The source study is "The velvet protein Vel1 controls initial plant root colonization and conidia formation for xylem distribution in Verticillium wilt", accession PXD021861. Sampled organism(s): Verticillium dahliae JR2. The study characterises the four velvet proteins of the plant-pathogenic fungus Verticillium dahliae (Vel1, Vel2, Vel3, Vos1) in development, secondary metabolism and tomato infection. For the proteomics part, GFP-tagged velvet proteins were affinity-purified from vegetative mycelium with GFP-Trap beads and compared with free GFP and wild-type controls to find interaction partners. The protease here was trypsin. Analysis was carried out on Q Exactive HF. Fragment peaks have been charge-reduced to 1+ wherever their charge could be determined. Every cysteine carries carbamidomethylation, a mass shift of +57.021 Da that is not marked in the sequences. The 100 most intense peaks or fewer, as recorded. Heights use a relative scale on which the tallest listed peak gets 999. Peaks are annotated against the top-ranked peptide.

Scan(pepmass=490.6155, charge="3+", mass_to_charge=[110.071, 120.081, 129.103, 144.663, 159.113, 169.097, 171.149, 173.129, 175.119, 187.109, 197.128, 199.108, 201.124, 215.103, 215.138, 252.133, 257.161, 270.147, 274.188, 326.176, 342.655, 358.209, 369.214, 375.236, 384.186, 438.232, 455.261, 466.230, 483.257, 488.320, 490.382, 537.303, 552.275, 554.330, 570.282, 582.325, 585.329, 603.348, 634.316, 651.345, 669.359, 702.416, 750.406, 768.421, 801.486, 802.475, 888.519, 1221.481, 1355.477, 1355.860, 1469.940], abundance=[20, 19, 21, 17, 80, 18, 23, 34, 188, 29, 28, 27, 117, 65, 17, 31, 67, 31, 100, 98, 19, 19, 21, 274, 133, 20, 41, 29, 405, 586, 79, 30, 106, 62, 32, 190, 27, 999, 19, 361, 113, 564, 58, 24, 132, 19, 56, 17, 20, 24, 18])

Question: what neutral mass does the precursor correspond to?
From (m/z − 1.00728) × 3 we get 1468.825 Da.

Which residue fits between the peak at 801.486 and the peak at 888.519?
Difference 87.033, in line with serine (S) (residue mass 87.032).

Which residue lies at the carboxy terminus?
R (arginine).

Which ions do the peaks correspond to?
175.12 = y1 +R, 274.19 = y2 +V, 375.24 = y3 +T, 488.32 = y4 +L, 603.35 = y5 +D, 702.42 = y6 +V, 801.49 = y7 +V, 888.52 = y8 +S, 197.13 = b2 +VP, 369.21 = b4 +TA, 483.26 = b5 +N, 582.33 = b6 +V, 669.36 = b7 +S, 768.42 = b8 +V, 257.16 = y2-NH3, 358.21 = y3-NH3, 466.23 = b5-NH3, 651.35 = b7-H2O, 455.26 = a5, 554.33 = a6, 159.11 = int(VS-CO), 169.10 = int(VS-H2O), 173.13 = int(TV-CO), 187.11 = int(VS), 199.11 = int(PT), 201.12 = int(TV), 215.10 = int(VD), 215.14 = int(LT), 252.13 = int(PTA-H2O), 270.15 = int(PTA), 384.19 = int(PTAN)

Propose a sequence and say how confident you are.
VPTANVSVVDLTVR
Confidence: 99%

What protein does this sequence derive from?
Glyceraldehyde-3-phosphate dehydrogenase (BJF96_g223, A0A2J8EG89), residues 235 to 248.

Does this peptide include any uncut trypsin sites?
None.